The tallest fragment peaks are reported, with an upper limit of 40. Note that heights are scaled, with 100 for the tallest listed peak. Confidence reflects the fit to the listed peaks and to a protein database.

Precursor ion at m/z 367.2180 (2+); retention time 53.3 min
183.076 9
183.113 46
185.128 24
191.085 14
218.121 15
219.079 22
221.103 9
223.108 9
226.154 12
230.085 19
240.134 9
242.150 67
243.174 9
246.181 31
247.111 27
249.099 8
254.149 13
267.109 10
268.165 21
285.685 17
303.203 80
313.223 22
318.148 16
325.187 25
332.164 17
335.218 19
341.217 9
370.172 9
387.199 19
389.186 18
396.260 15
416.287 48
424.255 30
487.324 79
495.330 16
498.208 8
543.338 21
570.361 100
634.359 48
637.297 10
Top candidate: VM[+15.9949]ALGVK
How sure: 99%
Molecular formula: C32H60N8O9S; Monoisotopic mass: 732.4204 Da; Cleavages seen: 5 of 6; Protein match: Carotenoid isomerase, putative (CT0649, Q8KEN7); Taxon: Chlorobaculum tepidum; Order taken from the database: V6-K7
Fragment assignments: 570.361 -> y6-CH4SO+ | 303.203 -> y3+ | 487.324 -> y5+ | 242.150 -> int(ALG) | 634.359 -> y6+ | 416.287 -> y4+ | 183.113 -> b2-CH4SO+ | 246.181 -> y2+ | 424.255 -> b5-CH4SO+ | 247.111 -> b2+ | 335.218 -> parent-CH4SO++ | 389.186 -> int(M[+15.9949]ALG) | 332.164 -> int(M[+15.9949]AL) | 318.148 -> b3+ | 254.149 -> b3-CH4SO+ | 341.217 -> int(ALGV)

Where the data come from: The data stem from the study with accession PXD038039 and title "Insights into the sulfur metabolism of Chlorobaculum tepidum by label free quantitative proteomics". The sample originates from Chlorobaculum tepidum TLS. Recorded for this sample: material: whole cell lysate; time: 40 hours post incubation. The proteins underwent trypsin digestion. The fragments were produced by HCD.